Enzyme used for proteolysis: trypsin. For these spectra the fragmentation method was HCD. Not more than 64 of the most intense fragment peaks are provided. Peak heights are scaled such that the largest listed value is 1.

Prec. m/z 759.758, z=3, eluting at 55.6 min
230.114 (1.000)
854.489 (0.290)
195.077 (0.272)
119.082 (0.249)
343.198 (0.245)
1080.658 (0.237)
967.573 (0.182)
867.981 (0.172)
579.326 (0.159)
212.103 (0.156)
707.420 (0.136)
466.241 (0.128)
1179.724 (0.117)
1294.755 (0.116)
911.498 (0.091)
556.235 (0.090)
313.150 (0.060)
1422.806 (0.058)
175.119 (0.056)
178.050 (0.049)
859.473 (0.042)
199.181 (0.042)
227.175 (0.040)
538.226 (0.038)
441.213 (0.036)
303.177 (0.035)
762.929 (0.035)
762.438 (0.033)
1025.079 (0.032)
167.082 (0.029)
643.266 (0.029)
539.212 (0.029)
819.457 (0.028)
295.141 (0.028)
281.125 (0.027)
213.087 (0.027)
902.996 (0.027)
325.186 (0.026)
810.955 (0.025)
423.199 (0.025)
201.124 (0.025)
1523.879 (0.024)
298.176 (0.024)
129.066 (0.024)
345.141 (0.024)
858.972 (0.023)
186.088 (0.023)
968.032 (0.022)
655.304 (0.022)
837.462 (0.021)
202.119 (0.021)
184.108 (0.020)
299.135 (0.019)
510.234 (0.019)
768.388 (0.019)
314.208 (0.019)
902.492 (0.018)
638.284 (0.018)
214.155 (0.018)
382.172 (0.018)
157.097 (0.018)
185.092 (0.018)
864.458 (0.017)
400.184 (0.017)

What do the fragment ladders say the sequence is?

The precursor ion (m/z 759.758, charge 3+) has a neutral mass of 2276.252 Da.

Start at 19.018 (water plus a proton) and follow the y series from the C-terminus:
y1 175.119: +156.101 = R
y2 303.177: +128.058 = Q
y3 466.241: +163.064 = Y
y4 579.326: +113.085 = L/I
y5 707.420: +128.094 = K
y6 854.489: +147.069 = F
y7 967.573: +113.084 = L/I
y8 1080.658: +113.085 = L/I
y9 1179.724: +99.066 = V
y10 1294.755: +115.031 = D
y11 1422.806: +128.051 = Q
Difference between MH+ and the last y ion: 854.45 = a gap, not read here

Here is the b series, read from the N-terminus and starting from a proton (1.007):
b2 230.114: +229.107 = a gap that may be Q + T (this step gives no order)
b3 343.198: +113.084 = L/I

Given the precursor mass, the b ion at 343.198 and the y ion at 1422.806 break bonds that are 512.26 apart: a gap, not read here

Combined: [gap 229.107]L[gap 512.26]QDVLLFKLYQR. These steps give only the mass of each gap. Leu and Ile weigh the same, so both are written L.

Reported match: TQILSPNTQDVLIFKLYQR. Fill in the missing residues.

229.107: TQ, 229.106 by calculation
512.26: LSPNT, 512.259 by calculation
Peptide mass: 2276.253 Da (calculated).

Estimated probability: 0.99
Fragment ions:
- 157.097: int SP-CO
- 167.082: int SP-H2O
- 175.119: y1
- 185.092: int SP
- 199.181: int IL-CO
- 201.124: int LS
- 202.119: a2
- 212.103: b2-H2O
- 213.087: b2-NH3
- 227.175: int IL
- 230.114: b2
- 281.125: int SPN-H2O
- 295.141: int PNT-H2O
- 298.176: int LSP
- 299.135: int SPN
- 303.177: y2
- 313.150: int PNT
- 314.208: int ILS
- 325.186: b3-H2O
- 343.198: b3
- 345.141: int TQD
- 400.184: int SPNT
- 466.241: y3
- 556.235: int PNTQD
- 579.326: y4
- 655.304: int PNTQDV
- 707.420: y5
- 762.438: y12++
- 819.457: y13++
- 854.489: y6
- 858.972: y14-H2O++
- 859.473: y14-NH3++
- 867.981: y14++
- 902.492: y15-H2O++
- 902.996: y15-H2O++ M+1
- 911.498: y15++
- 967.573: y7
- 968.032: y16++
- 1080.658: y8
- 1179.724: y9
- 1294.755: y10
- 1422.806: y11